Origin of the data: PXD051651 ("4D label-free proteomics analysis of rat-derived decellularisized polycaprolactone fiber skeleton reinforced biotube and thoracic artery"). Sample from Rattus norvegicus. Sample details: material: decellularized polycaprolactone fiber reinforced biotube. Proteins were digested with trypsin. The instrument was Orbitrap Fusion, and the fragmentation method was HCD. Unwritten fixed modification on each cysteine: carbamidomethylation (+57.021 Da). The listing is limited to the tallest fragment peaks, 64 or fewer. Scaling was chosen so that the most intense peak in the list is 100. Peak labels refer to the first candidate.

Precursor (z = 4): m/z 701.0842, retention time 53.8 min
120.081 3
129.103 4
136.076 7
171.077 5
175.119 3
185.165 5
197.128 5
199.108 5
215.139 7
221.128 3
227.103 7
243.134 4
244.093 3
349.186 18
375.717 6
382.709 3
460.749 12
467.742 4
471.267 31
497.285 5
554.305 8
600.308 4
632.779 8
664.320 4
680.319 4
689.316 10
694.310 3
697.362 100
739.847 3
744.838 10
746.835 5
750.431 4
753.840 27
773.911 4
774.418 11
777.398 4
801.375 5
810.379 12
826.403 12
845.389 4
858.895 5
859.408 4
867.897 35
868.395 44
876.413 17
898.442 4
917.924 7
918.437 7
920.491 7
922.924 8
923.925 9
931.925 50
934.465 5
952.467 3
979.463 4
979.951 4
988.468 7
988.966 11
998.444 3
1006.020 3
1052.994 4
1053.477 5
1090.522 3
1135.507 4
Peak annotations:
mz,ion
175.119,y1
199.108,internal-EP-CO
215.139,a2
227.103,internal-EP
243.134,b2
244.093,internal-DQ
349.186,y6^2+
471.267,y4
600.308,y5
632.779,b10^2+
680.319,b11-H2O^2+
689.316,b11^2+
697.362,y6
744.838,b12-H2O^2+
753.840,b12^2+
801.375,b13-H2O^2+
810.379,b13^2+
826.403,y7
858.895,b14-H2O^2+
867.897,b14^2+
868.395,b14^2+ iso1
876.413,b22^3+
922.924,b15-H2O^2+
931.925,b15^2+
979.463,b16-H2O^2+
979.951,b16-NH3^2+
988.468,b16^2+
988.966,b16^2+ iso1
998.444,b8
1052.994,b17^2+
1135.507,b9
Putative IDs:
  EIPREDEEHELELDQLEPEPQAR, 99%
Mods: none
Molecular formula: C118H185N33O46
Precursor mass error: -2.7 ppm
Protein: Piezo-type mechanosensitive ion channel component 1 (Piezo1, Q0KL00)
Residues: 341-363
Organism: Rattus norvegicus
Stretches of unproven order: E1-I2, P3-E8, P20-A22